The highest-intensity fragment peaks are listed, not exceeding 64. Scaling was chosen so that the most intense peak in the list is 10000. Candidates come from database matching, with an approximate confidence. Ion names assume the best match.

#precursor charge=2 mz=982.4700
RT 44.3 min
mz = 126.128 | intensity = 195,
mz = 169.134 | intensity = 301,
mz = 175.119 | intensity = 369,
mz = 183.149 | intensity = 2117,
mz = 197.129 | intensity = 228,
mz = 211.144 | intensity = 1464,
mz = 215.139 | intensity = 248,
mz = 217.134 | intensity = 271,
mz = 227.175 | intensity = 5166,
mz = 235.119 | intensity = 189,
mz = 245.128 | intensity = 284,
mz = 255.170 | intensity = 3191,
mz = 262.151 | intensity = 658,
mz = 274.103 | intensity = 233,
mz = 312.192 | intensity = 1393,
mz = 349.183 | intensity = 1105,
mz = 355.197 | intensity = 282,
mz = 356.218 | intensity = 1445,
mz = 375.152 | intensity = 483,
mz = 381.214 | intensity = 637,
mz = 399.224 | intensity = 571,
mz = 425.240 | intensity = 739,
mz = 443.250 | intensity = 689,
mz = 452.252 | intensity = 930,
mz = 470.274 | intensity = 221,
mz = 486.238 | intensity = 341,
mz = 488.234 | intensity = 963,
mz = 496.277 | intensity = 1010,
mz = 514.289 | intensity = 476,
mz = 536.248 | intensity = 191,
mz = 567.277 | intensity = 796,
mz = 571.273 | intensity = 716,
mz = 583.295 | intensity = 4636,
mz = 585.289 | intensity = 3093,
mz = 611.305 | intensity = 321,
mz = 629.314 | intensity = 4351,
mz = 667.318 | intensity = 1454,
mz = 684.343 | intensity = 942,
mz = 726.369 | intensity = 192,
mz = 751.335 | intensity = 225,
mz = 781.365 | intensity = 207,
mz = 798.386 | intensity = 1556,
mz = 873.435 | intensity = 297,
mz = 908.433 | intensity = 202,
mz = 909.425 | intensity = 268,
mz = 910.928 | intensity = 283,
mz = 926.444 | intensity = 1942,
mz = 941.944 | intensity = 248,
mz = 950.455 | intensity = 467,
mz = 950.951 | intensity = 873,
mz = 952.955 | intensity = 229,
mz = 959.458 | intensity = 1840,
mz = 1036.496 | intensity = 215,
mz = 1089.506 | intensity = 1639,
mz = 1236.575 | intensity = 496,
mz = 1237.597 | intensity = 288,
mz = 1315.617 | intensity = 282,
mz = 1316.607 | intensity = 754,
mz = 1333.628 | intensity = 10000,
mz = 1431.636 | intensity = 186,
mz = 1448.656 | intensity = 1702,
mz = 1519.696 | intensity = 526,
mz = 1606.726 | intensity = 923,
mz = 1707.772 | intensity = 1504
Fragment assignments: 175.119 (y1); 262.151 (y2); 349.183 (y3); 486.238 (y4); 583.295 (y5); 684.343 (y6); 798.386 (y7); 926.444 (y8); 1089.506 (y9); 1236.575 (y10); 1333.628 (y11); 667.318 (y11^2+); 1448.656 (y12); 1519.696 (y13); 1606.726 (y14); 1707.772 (y15); 910.928 (y16^2+); 781.365 (y7-NH3); 908.433 (y8-H2O); 909.425 (y8-NH3); 536.248 (y9-H2O^2+); 1315.617 (y11-H2O); 1316.607 (y11-NH3); 1431.636 (y12-NH3); 197.129 (internal-LT-H2O); 215.139 (internal-LT); 217.134 (internal-PF-CO); 235.119 (internal-PH); 245.128 (internal-PF); 274.103 (internal-SAD); 375.152 (internal-TSAD)
First choice: (ac)-TLTSADPFYQNTPHSSR, probability 0.90
Modified residues: acetylation on the N-terminus | Elemental formula: C85H126N24O30 | Mass error: +9.3 ppm | Explained intensity: 49% | Bond coverage: 16 of 16 | Precursor neutral mass: 1962.925 Da

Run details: Taxon: Homo sapiens. Protein cleavage by trypsin. Which fragmentation method? HCD.